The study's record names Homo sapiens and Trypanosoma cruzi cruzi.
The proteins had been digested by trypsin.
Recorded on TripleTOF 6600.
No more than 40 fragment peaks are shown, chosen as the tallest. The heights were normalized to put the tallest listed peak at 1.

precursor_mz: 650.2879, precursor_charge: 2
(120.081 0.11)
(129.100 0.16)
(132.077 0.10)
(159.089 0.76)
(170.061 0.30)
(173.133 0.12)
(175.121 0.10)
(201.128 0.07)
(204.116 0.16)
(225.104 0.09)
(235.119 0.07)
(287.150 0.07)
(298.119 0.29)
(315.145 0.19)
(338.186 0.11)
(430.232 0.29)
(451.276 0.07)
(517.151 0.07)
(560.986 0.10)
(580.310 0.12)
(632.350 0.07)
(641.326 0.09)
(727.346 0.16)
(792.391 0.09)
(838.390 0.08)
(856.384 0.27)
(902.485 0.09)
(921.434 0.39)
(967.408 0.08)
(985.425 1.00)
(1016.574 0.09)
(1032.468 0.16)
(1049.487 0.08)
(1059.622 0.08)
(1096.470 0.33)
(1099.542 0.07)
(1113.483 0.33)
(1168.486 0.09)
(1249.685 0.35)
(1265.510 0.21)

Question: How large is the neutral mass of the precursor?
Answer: Multiplying (m/z − 1.00728) by 2 gives a neutral mass of 1298.561 Da.

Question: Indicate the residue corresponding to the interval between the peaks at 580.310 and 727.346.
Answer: Taking the difference yields 147.036, in agreement with methionine (M) with oxidation, residue mass 147.035.

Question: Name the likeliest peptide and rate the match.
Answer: WQEEM(ox)ELYR (prob. 99%)

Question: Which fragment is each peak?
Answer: 985.43 y7, 159.09 immonium W, 921.43 y7-CH4SO, 1096.47 y8-NH3, 1113.48 y8, 298.12 b2-NH3, 856.38 y6, 315.15 b2, 727.35 y5, 580.31 y4, 338.19 y2, 175.12 y1, 792.39 y6-CH4SO, 838.39 y6-H2O, 967.41 y7-H2O, 1049.49 y8-CH4SO, 287.15 a2

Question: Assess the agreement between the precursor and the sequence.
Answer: A theoretical m/z of 650.2873 puts the error at +0.9 ppm.

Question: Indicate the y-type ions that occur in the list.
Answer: y1, y2, y4, y5, y6, y7 and y8.